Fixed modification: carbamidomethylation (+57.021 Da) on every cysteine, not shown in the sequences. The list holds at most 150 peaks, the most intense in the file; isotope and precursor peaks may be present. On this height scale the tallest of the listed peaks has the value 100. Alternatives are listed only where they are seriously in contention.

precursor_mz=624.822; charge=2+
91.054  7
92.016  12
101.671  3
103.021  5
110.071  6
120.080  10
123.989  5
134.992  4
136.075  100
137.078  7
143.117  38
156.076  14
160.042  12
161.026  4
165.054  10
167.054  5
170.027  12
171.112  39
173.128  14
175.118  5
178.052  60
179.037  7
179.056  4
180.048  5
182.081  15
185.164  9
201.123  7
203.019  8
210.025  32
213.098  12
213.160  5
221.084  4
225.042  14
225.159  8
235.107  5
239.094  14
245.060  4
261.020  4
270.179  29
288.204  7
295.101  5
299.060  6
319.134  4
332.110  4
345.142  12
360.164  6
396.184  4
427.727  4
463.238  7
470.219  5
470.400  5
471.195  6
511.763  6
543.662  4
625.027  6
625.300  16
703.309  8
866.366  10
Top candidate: AVVIYGGTQFGH
Reliability: 99%
Close rivals: none close
PTMs: none | Chemical formula: C58H85N15O16 | Theoretical neutral mass: 1247.6299 Da | Matched intensity: 44% | Bonds covered: 7 of 11 | Organism: Mus musculus | Precursor neutral mass: 1247.629 Da | Termini: one end was not made by the enzyme | Residues the ladder does not order: A1-V2, G6-Q9
Fragment annotation:
imm H: 110.07
imm F: 120.08
imm Y: 136.08
imm Y isotope: 137.08
a(2): 143.12
y(1): 156.08
b(2): 171.11
int VI-CO: 185.16
y(2): 213.10
int VI: 213.16
b(3): 270.18
y(3): 360.16
y(4)-NH3: 471.20
y(7): 703.31
y(8): 866.37

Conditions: The sample originates from Mus musculus. Conditions of this sample: strain: C57BL/6J; material: testis; time: 8 weeks of age; extract: calmodulin immunoprecipitation eluate. Proteolytic enzyme: trypsin. The spectra were recorded on Q Exactive HF. Peaks come from MaxQuant's processed lists, in which most multiply charged fragments are given as 1+.